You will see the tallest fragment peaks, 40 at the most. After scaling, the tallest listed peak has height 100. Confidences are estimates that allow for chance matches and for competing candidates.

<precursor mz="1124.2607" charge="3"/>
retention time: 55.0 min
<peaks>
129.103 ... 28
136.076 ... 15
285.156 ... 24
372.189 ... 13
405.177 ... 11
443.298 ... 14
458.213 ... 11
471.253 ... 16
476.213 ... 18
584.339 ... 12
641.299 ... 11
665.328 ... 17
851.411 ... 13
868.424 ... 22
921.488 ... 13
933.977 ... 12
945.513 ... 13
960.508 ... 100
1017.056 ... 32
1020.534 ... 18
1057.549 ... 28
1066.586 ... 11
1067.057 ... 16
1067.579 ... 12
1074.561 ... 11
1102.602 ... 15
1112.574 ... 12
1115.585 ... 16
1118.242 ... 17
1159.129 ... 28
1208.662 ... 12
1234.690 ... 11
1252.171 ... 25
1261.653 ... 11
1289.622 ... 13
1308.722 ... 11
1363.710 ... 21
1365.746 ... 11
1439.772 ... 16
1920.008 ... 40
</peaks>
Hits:
* AYTSAFNLSVNAVIPTSATVETIVQKAFNDAK - 0.90
Modifications: none
Molecular formula: C151H240N38O49
Error: +4.3 ppm
Share of listed intensity explained: 68%
Cleavages seen: 13 of 31
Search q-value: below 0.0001
Labelled peaks: y1-H2O 129.103, imm. Y 136.076, internal-VNA 285.156, internal-SVNA 372.189, b4-H2O 405.177, b5-H2O 476.213, b6 641.299, y6 665.328, b8 868.424, y8 921.488, y18++ 960.508, y19++ 1017.056, y9 1020.534, y20++ 1066.586, precursor-H2O+++ 1118.242, y22++ 1159.129, y23++ 1208.662, y11 1234.690, y24++ 1252.171, y25++ 1308.722, y12 1363.710, y26++ 1365.746, y18 1920.008

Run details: The study's record names Nitratidesulfovibrio vulgaris str. Hildenborough and Methanococcus maripaludis S2. Enzyme used for proteolysis: trypsin. MS/MS on Orbitrap Exploris 480, fragmentation by HCD.